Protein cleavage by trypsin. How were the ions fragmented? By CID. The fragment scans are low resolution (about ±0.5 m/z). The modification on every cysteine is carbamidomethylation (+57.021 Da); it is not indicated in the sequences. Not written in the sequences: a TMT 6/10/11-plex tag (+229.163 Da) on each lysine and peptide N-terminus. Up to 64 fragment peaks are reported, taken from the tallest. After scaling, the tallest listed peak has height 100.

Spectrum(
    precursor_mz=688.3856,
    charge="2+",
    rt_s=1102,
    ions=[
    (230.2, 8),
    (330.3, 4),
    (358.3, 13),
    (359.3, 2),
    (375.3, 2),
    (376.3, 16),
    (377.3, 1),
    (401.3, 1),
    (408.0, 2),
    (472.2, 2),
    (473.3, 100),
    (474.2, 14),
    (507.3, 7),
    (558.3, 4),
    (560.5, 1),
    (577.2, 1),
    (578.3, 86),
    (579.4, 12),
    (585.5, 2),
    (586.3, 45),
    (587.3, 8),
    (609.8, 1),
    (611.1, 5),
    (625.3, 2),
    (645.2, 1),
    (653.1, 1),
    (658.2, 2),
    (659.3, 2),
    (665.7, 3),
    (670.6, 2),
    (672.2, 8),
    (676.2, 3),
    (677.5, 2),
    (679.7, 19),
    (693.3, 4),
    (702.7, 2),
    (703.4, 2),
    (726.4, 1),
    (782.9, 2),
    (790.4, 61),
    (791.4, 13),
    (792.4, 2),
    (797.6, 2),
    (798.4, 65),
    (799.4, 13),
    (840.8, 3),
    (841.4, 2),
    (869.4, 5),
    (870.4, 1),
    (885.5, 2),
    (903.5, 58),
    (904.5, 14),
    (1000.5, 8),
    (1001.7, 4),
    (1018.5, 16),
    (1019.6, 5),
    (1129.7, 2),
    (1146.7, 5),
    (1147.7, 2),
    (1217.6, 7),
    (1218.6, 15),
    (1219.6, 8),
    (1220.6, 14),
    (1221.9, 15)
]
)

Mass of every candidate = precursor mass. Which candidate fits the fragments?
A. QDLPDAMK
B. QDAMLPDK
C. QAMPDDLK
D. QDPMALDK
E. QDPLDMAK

QDLPDAMK, option A. Counting the matched b and y ions gives 13 for A, 7 for B, 6 for C, 7 for D and 9 for E.

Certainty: almost certain
Labelled peaks: a1+ 330.3; b1+ or y1-H2O+ 358.3; y1+ 376.3; y1+ isotope 377.3; b2+ 473.3; b2+ isotope 474.2; y2+ 507.3; a3+ 558.3; y3+ 578.3; y3+ isotope 579.4; b3+ 586.3; b3+ isotope 587.3; precursor-H2O++ 679.7; y4+ 693.3; y5+ 790.4; y5+ isotope 791.4; b5+ 798.4; b5+ isotope 799.4; a6+ 841.4; b6+ 869.4; b6+ isotope 870.4; y6-H2O+ 885.5; y6+ 903.5; y6+ isotope 904.5; y7+ 1018.5; y7+ isotope 1019.6